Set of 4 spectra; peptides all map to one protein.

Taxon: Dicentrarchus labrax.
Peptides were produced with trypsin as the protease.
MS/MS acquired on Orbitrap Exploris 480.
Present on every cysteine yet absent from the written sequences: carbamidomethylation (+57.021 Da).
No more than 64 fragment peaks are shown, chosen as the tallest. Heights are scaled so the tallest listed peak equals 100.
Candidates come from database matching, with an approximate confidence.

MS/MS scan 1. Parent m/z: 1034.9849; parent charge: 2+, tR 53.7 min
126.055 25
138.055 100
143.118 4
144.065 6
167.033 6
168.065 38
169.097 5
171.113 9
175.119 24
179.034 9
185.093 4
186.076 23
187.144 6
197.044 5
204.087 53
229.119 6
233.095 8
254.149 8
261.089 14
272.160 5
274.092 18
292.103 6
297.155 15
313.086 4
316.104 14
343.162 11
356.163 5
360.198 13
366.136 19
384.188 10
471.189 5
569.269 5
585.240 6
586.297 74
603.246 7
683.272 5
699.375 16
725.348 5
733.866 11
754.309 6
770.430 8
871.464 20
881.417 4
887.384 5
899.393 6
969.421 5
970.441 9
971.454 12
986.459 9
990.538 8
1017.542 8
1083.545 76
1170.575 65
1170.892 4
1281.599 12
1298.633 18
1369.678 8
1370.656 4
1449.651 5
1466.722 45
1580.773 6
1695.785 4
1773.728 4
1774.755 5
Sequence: EMLDNPAQSPDTALPEGQR
Estimated confidence: 99%
Not ruled out: none
Assignments:
int PA	169.097
y1	175.119
int SP	185.093
int LD	229.119
a2	233.095
b2	261.089
int PAQ	297.155
int LDN	343.162
b3-H2O	356.163
y3	360.198
int PAQS	384.188
b4-H2O	471.189
y5-NH3	569.269
b5-H2O	585.240
y5	586.297
b5	603.246
b6-NH3	683.272
y6	699.375
y14-NH3++	725.348
y14++	733.866
b7-NH3	754.309
y8	871.464
b8	899.393
y10	1083.545
y11	1170.575
y12-NH3	1281.599
y12	1298.633
y13	1369.678
y14	1466.722
y15	1580.773
y16	1695.785

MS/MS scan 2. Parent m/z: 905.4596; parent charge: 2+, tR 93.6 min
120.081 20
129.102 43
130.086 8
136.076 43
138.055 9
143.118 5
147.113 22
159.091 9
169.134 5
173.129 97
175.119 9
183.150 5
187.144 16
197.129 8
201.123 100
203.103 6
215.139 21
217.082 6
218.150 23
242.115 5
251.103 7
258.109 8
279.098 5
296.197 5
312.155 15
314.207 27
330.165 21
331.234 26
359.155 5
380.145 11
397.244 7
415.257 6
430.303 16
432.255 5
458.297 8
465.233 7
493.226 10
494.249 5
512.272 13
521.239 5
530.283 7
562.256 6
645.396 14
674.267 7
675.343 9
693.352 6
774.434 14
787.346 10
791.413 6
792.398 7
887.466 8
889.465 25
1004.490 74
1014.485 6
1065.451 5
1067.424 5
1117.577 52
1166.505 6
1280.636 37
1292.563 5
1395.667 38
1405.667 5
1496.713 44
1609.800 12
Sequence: SILTDYLDDESQVLAK
Estimated confidence: 99%
Not ruled out: none
Assignments:
y1-H2O	129.102
y1-NH3	130.086
imm(Y)	136.076
y1	147.113
a2	173.129
int LT-CO	187.144
int LT-H2O	197.129
b2	201.123
int LT	215.139
int TD	217.082
y2	218.150
int DY-CO	251.103
int DY	279.098
b3-H2O	296.197
int LTD-H2O	312.155
b3	314.207
int LTD	330.165
y3	331.234
int TDY	380.145
b4-H2O	397.244
b4	415.257
y4	430.303
int LTDY	493.226
b5-H2O	512.272
b5	530.283
y6	645.396
b6	693.352
y7	774.434
y8	889.465
y9	1004.490
y10	1117.577
y11	1280.636
y12	1395.667
y13	1496.713
y14	1609.800

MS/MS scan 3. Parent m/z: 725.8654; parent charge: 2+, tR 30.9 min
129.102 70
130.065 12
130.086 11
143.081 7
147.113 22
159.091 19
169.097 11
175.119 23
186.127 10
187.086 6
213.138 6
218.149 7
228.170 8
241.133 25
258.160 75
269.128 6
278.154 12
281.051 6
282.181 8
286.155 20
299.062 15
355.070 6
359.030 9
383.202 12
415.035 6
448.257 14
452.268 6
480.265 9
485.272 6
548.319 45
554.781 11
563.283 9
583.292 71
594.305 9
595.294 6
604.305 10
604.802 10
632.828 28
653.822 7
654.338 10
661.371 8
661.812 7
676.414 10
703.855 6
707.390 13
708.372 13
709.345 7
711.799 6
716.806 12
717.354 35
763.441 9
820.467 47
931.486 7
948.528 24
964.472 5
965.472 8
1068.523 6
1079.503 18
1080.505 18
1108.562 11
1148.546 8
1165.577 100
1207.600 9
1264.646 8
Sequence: WVGCQGSKPYLR
Estimated confidence: 99%
Not ruled out: none
Assignments:
imm(W)	159.091
y1	175.119
a2	258.160
b2	286.155
y4	548.319
y9++	554.781
y10++	583.292
y11++	632.828
y5	676.414
parent-NH3++	717.354
y6	763.441
y7	820.467
y8	948.528
y9	1108.562
y10-NH3	1148.546
y10	1165.577
y11	1264.646

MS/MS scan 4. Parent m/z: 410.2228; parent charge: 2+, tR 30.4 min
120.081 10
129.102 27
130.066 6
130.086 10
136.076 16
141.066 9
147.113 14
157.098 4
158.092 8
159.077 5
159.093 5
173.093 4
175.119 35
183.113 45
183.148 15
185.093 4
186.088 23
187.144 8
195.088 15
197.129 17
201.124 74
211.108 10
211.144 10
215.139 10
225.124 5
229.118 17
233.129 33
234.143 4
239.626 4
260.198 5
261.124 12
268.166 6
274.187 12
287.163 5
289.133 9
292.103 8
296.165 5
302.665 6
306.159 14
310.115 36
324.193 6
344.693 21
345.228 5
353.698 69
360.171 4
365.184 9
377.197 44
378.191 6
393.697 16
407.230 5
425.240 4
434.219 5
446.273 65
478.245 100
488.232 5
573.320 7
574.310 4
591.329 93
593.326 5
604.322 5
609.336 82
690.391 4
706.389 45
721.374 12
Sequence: EVLTAMR
Estimated confidence: 99%
Not ruled out: none
Assignments:
y1-NH3	158.092
y1	175.119
a2	201.124
b2-H2O	211.108
b2	229.118
y4++	239.626
y5-H2O++	287.163
y2-NH3	289.133
y5++	296.165
y2	306.159
b3-H2O	324.193
y3-NH3	360.171
y3	377.197
b4-H2O	425.240
y4	478.245
y5-H2O	573.320
y5	591.329
y6	690.391

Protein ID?
Sulfhydryl oxidase (qsox1, A0A8C4HSY1).

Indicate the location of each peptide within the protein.
EMLDNPAQSPDTALPEGQR (383-401), WVGCQGSKPYLR (402-413), EVLTAMR (440-446), SILTDYLDDESQVLAK (546-561).

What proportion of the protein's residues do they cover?
Of the 816 residues in the protein, the peptides cover 54, or 7%.